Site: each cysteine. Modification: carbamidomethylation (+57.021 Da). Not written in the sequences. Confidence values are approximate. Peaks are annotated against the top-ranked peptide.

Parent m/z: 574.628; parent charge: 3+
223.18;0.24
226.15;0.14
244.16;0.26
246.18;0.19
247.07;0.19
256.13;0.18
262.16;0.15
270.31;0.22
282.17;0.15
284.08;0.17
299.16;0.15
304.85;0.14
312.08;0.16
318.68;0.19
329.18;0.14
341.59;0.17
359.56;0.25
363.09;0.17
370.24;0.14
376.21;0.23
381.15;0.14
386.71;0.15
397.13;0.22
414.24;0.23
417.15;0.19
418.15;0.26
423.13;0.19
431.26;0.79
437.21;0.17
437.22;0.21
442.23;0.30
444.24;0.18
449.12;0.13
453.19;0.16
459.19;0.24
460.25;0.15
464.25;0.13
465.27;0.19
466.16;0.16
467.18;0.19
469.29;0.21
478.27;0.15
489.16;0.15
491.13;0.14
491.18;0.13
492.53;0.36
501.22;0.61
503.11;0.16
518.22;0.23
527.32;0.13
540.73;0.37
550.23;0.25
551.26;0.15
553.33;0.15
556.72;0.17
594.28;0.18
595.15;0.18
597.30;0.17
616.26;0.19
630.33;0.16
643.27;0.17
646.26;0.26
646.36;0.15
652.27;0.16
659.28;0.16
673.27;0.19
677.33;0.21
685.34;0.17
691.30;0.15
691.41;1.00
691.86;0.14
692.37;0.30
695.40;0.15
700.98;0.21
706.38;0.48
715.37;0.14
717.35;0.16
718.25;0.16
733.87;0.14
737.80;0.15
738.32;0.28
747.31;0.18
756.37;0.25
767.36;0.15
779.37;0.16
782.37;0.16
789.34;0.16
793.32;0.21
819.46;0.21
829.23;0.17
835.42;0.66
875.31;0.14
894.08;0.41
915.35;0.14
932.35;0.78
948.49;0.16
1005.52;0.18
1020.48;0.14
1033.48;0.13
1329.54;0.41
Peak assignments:
y2 244.16
y4 478.27
y6 706.38
y7 835.42
y8 948.49
y9 1005.52
b6 717.35
b8^2+ 444.24
y2-H2O 226.15
y4-H2O 460.25
b7-H2O 756.37
b14-H2O^2+ 779.37
Putative peptide: EKLQAM[+15.9949]GLEDLFSPK 0.90
Mods: oxidation on M6 | Formula: C76H124N18O25S | Calculated monoisotopic mass: 1720.8706 Da | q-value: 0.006 | Observed mass: 1720.862 Da

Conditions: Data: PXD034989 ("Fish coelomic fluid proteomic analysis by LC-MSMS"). Cleaved with trypsin. Instrument: timsTOF Pro.